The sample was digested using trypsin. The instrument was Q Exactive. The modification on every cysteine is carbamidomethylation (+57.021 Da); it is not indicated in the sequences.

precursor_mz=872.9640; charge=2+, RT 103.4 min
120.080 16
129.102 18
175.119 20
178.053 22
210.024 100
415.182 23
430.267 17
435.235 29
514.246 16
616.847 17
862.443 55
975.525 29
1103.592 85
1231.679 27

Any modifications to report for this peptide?
No modifications to list.

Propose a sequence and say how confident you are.
GLEDVKQLGEQLPYR
Conf.: 99%

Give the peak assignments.
y1	175.12
b4	415.18
y3	435.24
b5	514.25
y7	862.44
y8	975.53
y9	1103.59
y10	1231.68

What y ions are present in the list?
y1, y3, y7, y8, y9 and y10.